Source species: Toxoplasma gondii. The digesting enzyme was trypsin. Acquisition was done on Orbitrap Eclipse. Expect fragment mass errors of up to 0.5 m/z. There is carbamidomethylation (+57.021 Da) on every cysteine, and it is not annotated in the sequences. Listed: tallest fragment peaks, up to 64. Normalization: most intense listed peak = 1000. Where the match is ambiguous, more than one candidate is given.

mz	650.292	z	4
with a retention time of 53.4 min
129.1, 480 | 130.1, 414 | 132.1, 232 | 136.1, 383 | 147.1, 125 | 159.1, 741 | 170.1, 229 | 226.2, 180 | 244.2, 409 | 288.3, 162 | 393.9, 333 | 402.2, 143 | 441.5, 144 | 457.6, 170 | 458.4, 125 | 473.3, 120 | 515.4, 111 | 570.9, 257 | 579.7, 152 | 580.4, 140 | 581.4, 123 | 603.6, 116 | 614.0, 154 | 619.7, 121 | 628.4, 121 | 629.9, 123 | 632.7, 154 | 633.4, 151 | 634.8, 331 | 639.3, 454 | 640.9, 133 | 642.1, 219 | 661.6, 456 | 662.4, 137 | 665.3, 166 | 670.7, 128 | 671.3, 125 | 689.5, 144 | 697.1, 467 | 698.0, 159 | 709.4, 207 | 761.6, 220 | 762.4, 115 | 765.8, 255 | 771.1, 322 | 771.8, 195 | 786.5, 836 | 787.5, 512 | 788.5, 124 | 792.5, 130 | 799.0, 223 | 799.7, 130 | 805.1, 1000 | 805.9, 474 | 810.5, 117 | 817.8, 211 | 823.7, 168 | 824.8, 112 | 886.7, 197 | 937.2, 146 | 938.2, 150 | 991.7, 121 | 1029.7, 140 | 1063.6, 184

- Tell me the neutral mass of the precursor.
  M = (m/z − 1.00728) × 4 = 2597.139 Da.

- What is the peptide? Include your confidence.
  WTWDHTYSEAYEDKPSAEASPK
Match probability: 99%
Lower-ranked matches: -

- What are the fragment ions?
  - y1-18, 129.1
- imm. Y, 136.1
- y1, 147.1
- imm. W, 159.1
- y2-18, 226.2
- y2, 244.2
- b2, 288.3
- y8^2, 393.9
- y4, 402.2
- y12^3, 441.5
- y10^2, 515.4
- y11^2, 579.7
- b10^2, 639.3
- y12^2, 661.6
- y7-18, 671.3
- y7, 689.5
- y13^2, 697.1
- y14^2, 761.6
- y20^3, 771.1
- y8, 786.5
- y8 iso1, 787.5
- y15^2, 805.1
- y16^2, 886.7
- y17^2, 937.2
- y10, 1029.7

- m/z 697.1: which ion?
  Ion: y13^2. m/z: 697.1. Corresponds to the last 13 residues (AYEDKPSAEASPK), charge 2+.

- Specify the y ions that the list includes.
  y1, y2, y4, y7, y8, y10, y11, y12, y13, y14, y15, y16, y17 and y20.

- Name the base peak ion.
  The ion at m/z 805.1 is y15^2, corresponding to the last 15 residues (SEAYEDKPSAEASPK), charge 2+.